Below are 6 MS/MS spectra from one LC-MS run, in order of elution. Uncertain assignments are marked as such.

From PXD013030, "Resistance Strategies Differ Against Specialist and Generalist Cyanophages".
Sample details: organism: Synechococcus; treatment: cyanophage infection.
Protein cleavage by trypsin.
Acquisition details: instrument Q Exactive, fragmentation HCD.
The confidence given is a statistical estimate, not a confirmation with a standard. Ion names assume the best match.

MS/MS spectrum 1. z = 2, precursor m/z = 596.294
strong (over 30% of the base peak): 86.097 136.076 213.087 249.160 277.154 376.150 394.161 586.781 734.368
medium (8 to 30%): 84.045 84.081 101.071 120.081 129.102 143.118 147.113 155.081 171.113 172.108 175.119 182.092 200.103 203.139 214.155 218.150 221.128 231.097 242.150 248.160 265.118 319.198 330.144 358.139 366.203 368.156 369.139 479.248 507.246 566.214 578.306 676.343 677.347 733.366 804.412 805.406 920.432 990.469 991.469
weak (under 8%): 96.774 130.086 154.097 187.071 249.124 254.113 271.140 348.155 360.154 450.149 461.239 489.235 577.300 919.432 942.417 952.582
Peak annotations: 175.119 y1 +R, 676.343 y6, 733.366 y7 +G, 804.412 y8 +A, 919.432 y9 +D, 990.469 y10 +A, 200.103 b2 +QA, 271.140 b3 +A, 182.092 b2-H2O, 254.113 b3-NH3, 368.156 b4-H2O, 369.139 b4-NH3, 101.071 a1, 172.108 a2, 84.045 Imm-E-H2O, 86.097 Imm-L/I, 677.347 y6 iso1, 734.368 y7 iso1, 920.432 y9 iso1, 991.469 y10 iso1
First choice: QAADAGGAELMR via the M+2 peak [0.90]
Molecular formula: C47H80N16O18S
Bond coverage: 6 of 11
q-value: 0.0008

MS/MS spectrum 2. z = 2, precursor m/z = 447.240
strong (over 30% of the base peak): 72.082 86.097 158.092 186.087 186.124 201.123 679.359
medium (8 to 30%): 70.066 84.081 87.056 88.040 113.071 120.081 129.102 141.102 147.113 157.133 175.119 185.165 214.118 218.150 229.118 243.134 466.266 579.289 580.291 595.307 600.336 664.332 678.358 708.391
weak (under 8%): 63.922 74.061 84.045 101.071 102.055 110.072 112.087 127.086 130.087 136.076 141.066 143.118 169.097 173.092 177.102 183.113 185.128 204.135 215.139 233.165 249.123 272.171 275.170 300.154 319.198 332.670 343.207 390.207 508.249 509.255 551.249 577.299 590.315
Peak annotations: 147.113 y1 +K, 218.150 y2 +A, 319.198 y3 +T, 466.266 y4 +F, 595.307 y5 +E, 708.391 y6 +I, 186.087 b2 +[+57.0215]-GA, 129.102 y1-H2O, 130.087 y1-NH3, 201.123 y2-NH3, 577.299 y5-H2O, 87.056 a1, 158.092 a2, 157.133 internal AI-CO, 173.092 internal TA, 185.128 internal AI, 215.139 internal IE-CO, 243.134 internal IE, 249.123 internal FT, 74.061 Imm-T, 84.045 Imm-E-H2O, 84.081 Imm-K-NH3, 86.097 Imm-L/I, 102.055 Imm-E, 120.081 Imm-F
First choice: [+57.0215]-GAIEFTAK [0.70]; alternatively none of these [0.30]

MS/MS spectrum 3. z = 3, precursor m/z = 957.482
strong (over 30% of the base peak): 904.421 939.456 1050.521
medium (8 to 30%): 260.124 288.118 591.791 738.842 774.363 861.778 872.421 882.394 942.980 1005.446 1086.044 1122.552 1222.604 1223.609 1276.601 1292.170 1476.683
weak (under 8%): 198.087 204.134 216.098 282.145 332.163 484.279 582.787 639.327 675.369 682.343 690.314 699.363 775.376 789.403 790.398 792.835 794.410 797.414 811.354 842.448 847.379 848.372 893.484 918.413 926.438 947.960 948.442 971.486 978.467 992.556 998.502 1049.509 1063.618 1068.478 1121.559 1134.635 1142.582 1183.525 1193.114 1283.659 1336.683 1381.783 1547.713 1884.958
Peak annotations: 794.410 y6, 893.484 y7 +V, 992.556 y8 +V, 1134.635 y10 +AA, 1884.958 y17, 942.980 y17++, 1050.521 y19++ +SQ, 1086.044 y20++ +A, 1142.582 y21++ +L, 1193.114 y22++ +T, 1292.170 y24++ +PT, 861.778 y24+++, 288.118 b2 +[+57.0215]-TE, 904.421 b17++, 998.502 y18-NH3++, 1283.659 y24-NH3++, 682.343 b6-H2O, 260.124 a2, 484.279 internal PTTLA
First choice: [+57.0215]-TEPTTLASQPNVDTSHAAVVVQQTYR [0.30]; alternatively TE[+57.0215]PTTLASQPNVDTSHAAVVVQQTYR [0.10]; alternatively none of these [0.60]

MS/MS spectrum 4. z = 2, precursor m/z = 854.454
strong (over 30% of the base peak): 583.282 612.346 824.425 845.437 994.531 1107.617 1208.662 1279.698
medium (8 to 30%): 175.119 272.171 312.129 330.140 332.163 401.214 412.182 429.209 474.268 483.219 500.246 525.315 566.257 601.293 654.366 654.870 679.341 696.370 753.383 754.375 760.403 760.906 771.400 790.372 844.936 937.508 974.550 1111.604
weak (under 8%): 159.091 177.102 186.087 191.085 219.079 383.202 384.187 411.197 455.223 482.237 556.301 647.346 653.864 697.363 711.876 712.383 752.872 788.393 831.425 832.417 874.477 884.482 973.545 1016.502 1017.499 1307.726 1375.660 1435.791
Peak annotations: nothing assigned
First choice: unassigned

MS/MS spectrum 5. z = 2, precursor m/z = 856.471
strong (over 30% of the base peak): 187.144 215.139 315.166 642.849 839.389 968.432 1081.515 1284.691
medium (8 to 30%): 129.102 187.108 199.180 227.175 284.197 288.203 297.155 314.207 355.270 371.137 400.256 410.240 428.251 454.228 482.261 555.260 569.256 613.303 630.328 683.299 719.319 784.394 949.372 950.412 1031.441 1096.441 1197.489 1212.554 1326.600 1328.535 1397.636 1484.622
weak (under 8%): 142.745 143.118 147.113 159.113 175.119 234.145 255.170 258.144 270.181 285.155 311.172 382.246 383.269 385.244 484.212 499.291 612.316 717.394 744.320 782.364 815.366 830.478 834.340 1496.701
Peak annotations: 175.119 y1 +R, 288.203 y2 +L, 717.394 y6, 830.478 y7 +I, 1284.691 y12, 642.849 y12++, 187.108 b2 +SV, 258.144 b3 +A, 315.166 b4 +G, 428.251 b5 +I, 297.155 b4-H2O, 410.240 b5-H2O, 159.113 a2, 400.256 a5, 270.181 internal GVI
First choice: SVAGIPNSGVIQVSDLR [0.99]
Molecular formula: C73H126N22O25
Bond coverage: 8 of 16
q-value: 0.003

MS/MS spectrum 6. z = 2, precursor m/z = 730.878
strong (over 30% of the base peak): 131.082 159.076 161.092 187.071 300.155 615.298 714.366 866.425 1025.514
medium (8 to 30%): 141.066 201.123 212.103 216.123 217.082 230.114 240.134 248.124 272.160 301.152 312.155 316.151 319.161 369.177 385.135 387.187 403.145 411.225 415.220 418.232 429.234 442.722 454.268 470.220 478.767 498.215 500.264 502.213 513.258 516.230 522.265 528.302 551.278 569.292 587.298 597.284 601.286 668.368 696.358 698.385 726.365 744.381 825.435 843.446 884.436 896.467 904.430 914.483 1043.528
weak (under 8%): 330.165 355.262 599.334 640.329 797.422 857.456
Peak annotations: 161.092 y2 +AA, 248.124 y3 +S, 319.161 y4 +A, 418.232 y5 +V, 187.071 b2 +DA, 300.155 b3 +I, 387.187 b4 +S, 516.230 b5 +E, 615.298 b6 +V, 714.366 b7 +V, 1043.528 b10 +S[+27.9949]TL, 230.114 y3-H2O, 301.152 y4-H2O, 369.177 b4-H2O, 498.215 b5-H2O, 597.284 b6-H2O, 696.358 b7-H2O, 1025.514 b10-H2O, 159.076 a2, 272.160 a3, 201.123 internal IS, 217.082 internal SE, 312.155 internal ISE-H2O, 316.151 internal SEV, 330.165 internal ISE, 415.220 internal SEVV, 429.234 internal ISEV
First choice: DAISEVVS[+27.9949]TLVASAA [0.45]; alternatively DAISEVVST[+27.9949]LVASAA [0.25]; alternatively none of these [0.30]